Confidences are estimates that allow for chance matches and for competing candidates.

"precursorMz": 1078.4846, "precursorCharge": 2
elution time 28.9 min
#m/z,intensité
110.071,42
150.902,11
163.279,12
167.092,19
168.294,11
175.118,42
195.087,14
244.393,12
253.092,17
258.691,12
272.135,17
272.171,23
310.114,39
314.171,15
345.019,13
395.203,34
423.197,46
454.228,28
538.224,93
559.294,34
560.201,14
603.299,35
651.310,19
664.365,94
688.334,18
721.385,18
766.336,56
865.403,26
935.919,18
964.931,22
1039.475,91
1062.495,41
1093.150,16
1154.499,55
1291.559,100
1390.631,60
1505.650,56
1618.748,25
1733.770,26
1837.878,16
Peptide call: DIGHDIDVHDSTYENAQAR
ID confidence: 99%
Competing matches: n/a
Theoretical neutral mass: 2154.9566 Da | Precursor error: -0.9 ppm | Explained intensity: 69% | Residues the ladder does not order: D1-G3, S11-Y13, N15-A18
Peak assignments: 175.118 -> y1+, 559.294 -> y5+, 688.334 -> y6+, 1039.475 -> y9+, 1154.499 -> y10+, 1291.559 -> y11+, 1390.631 -> y12+, 1505.650 -> y13+, 1618.748 -> y14+, 1733.770 -> y15+, 935.919 -> y16++, 423.197 -> b4+, 538.224 -> b5+, 651.310 -> b6+, 766.336 -> b7+, 865.403 -> b8+, 395.203 -> a4+, 167.092 -> internal GH-CO, 195.087 -> internal GH, 253.092 -> internal HD, 310.114 -> internal GHD, 110.071 -> imm(H)

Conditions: Origin (species): Prevotella intermedia ATCC 25611 = DSM 20706. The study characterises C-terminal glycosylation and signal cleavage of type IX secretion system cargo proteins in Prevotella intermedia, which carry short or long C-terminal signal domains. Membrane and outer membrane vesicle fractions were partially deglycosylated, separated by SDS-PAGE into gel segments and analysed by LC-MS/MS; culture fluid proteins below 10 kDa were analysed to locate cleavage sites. Recorded for this sample: strain: ATCC 25611; medium: brain-heart infusion and tryptic soy broth with hemin, vitamin K and cysteine; time: 24 h growth. The digest was prepared with trypsin. Mass spectrometer used: Orbitrap Fusion Lumos.